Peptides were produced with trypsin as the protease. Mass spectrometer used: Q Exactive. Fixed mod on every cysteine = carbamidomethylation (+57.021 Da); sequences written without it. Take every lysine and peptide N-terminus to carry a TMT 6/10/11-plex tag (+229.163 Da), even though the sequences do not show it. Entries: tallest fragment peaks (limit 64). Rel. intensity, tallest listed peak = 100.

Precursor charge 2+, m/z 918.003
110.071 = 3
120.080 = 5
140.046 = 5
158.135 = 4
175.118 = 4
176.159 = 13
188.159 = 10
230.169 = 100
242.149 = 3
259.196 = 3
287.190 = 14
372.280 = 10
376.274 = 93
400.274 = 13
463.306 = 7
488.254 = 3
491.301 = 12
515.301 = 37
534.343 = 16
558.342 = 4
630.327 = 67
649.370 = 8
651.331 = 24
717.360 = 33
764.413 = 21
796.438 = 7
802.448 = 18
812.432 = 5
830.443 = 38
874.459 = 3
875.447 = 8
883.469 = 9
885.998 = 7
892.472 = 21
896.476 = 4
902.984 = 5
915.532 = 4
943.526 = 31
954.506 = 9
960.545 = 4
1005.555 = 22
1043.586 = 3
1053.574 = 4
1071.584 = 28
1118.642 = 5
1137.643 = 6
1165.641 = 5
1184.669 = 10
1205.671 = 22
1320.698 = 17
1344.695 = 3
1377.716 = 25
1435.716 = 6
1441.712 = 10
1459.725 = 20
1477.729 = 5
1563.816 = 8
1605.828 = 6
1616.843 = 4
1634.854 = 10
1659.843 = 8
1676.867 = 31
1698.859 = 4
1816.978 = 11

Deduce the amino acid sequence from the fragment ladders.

Taking the precursor at m/z 918.003 with its charge of 2+, we get a neutral mass of 1833.991 Da.

From a start of water plus a proton (19.018), the y ions read from the C-terminal end:
y1 376.274: +357.256 = K(+229.16)
y2 491.301: +115.027 = D
y3 651.331: +160.030 = C(+57.02)
y4 764.413: +113.082 = L/I
y5 892.472: +128.059 = Q
y6 1005.555: +113.083 = L/I
y7 1118.642: +113.087 = L/I
y8 1205.671: +87.029 = S
y9 1320.698: +115.027 = D
y10 1435.716: +115.018 = D
Remaining mass between the last y ion and MH+: 399.28 = a gap consistent with A + V, or G + L/I, after taking off the terminal +229.16

The b series is read from the N-terminus and starts from a proton (1.007):
b1 287.190: +286.183 = G with the terminal +229.16
b2 400.274: +113.084 = L/I
b3 515.301: +115.027 = D
b4 630.327: +115.026 = D
b5 717.360: +87.033 = S
b6 830.443: +113.083 = L/I
b7 943.526: +113.083 = L/I
b8 1071.584: +128.058 = Q
b9 1184.669: +113.085 = L/I
b10 1344.695: +160.026 = C(+57.02)
b11 1459.725: +115.030 = D
(MH+ - H2O) less the final b ion: 357.26 = K(+229.16)

The assignment is GLDDSIIQLCDK, and calculation gives its mass as 1833.991 Da. The steps do not tell L from I, so the letters chosen there are not shown by the ladders.

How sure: secure, 99%
Explained peaks:
intact tag 230.169
int(IQ) 242.149
a1 259.196
b1 287.190
a2 372.280
y1 376.274
b2 400.274
y2 491.301
b3 515.301
b4 630.327
y3 651.331
b5 717.360
y4 764.413
a6 802.448
b6-H2O 812.432
b6 830.443
y5-H2O 874.459
y5-NH3 875.447
y5 892.472
a7 915.532
b7 943.526
y6 1005.555
a8 1043.586
b8-H2O 1053.574
b8 1071.584
y7 1118.642
b9 1184.669
y8 1205.671
y9 1320.698
b10 1344.695
y10 1435.716
b11-H2O 1441.712
b11 1459.725